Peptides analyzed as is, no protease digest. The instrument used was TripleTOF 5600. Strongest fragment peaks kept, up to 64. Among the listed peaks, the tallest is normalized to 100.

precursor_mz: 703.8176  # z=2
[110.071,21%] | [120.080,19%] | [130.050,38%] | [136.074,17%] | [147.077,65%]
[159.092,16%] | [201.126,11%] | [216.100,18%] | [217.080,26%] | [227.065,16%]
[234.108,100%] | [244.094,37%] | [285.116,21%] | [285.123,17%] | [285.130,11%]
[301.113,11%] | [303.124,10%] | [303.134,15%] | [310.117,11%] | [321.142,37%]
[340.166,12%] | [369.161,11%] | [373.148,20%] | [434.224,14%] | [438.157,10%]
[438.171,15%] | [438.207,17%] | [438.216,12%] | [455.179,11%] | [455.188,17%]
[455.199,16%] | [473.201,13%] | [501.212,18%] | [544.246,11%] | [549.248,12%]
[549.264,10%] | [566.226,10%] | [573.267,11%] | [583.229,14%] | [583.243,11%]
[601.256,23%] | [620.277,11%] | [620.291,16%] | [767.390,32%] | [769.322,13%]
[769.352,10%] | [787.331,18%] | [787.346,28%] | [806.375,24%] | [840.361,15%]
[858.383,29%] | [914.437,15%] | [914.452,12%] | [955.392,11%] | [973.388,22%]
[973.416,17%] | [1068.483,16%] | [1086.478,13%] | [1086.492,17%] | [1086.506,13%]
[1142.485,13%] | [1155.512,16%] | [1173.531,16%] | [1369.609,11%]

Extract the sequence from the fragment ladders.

Precursor (2+) at m/z 703.8176: neutral mass 1405.621 Da.

y series from the C-terminal end, starting value H2O + H+ (19.018):
y1 147.077: +128.059 = Q
y2 234.108: +87.031 = S
y3 321.142: +87.034 = S
y4 434.224: +113.082 = L/I
y5 549.248: +115.024 = D
y6 620.291: +71.043 = A
y7 806.375: +186.084 = W
Whole peptide (MH+) minus the last y ion: 600.25 = residues left unassigned

b-ion series, N-terminus onward, starting at 1.007 (a proton):
b2 244.094: +243.087 = maybe D + Q, or E + N, or G + W; order not shown
b3 301.113: +57.019 = G
b5 473.201: +172.088 = maybe A + T; order not shown
b6 601.256: +128.055 = Q
b7 787.331: +186.075 = W
b8 858.383: +71.052 = A
b10 1086.492: +228.109 = maybe D + L/I, or E + V, or M + P; order not shown
b11 1173.531: +87.039 = S
Whole peptide (MH+, less water) minus the last b ion: 215.09 = maybe N + T, or Q + S; order not shown

Sequence with mass gaps: (243.087 Da)G(172.088 Da)QWADLSSQ. Any L could be I.

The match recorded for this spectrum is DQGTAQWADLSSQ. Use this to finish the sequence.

243.087 = DQ (calculated 243.086)
172.088 = TA (calculated 172.085)
Calculated mass 1405.611 Da; observed 1405.621 Da.

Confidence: 99%
Annotated peaks:
ion	m/z
y1	147.077
y2	234.108
y3	321.142
y4	434.224
y5	549.248
y6	620.291
y7	806.375
b2	244.094
b3	301.113
b5	473.201
b6	601.256
b7	787.331
b8	858.383
b9	973.388
b10	1086.492
b11	1173.531
y1-NH3	130.050
y2-NH3	217.080
y3-H2O	303.134
b2-NH3	227.065
b5-H2O	455.188
b6-H2O	583.243
b7-H2O	769.322
b8-H2O	840.361
b9-H2O	955.392
b10-H2O	1068.483
b11-H2O	1155.512
a2	216.100
a6	573.267
LS internal	201.126
WAD internal	373.148
QWAD internal	501.212
immonium W	159.092